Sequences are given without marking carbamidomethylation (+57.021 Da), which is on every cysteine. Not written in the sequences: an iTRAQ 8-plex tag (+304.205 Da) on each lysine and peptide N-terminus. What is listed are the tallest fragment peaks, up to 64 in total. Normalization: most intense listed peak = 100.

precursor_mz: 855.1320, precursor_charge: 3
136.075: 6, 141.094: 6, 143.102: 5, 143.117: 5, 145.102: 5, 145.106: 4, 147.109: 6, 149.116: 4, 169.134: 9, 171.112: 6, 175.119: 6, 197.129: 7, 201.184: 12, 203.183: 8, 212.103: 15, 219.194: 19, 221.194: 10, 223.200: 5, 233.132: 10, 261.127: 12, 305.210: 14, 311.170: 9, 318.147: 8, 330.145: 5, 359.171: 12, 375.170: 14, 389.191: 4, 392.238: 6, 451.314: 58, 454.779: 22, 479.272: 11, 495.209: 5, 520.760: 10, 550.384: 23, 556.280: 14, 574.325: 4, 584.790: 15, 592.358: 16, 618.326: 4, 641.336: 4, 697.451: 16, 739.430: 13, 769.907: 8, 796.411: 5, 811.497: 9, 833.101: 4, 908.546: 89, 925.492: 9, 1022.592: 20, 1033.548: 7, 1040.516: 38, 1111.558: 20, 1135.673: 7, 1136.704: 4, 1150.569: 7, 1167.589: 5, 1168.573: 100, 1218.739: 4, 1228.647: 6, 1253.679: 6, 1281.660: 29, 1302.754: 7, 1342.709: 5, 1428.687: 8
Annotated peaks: internal-GI-CO at 143.12, internal-GI at 171.11, internal-NP at 212.10, internal-IM(ox)-CO at 233.13, internal-IM(ox) at 261.13, cleaved tag at 305.21, internal-GIM(ox) at 318.15, internal-PNF at 359.17, internal-M(ox)LN at 375.17, b1 at 392.24, y1 at 451.31, y5^2 at 454.78, b2 at 479.27, y2 at 550.38, b3 at 592.36, y3 at 697.45, b4 at 739.43, y4 at 811.50, y5 at 908.55, b6 at 925.49, y6 at 1022.59, b7 at 1040.52, b8 at 1111.56, y7 at 1135.67, b9-H2O at 1150.57, b9 at 1168.57, b10 at 1281.66, b11 at 1428.69
Possible sequences:
#1 SSIFDADAGIM(ox)LNPNFVK (confident)
Modified residues: oxidation on M11 | Molecular formula: C101[13C]14H183N27[15N]2O34S | Theoretical neutral mass: 2562.3613 Da | Cleavages seen: 16 of 17 | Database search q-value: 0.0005 | Organism: Phaeodactylum tricornutum | Residues whose order the peaks leave open: D5-A6

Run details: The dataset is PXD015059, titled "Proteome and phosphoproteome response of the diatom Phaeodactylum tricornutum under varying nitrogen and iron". Biological source: Phaeodactylum tricornutum. Sample details: material: cells. The protease here was trypsin. Spectrometer: LTQ Orbitrap Velos.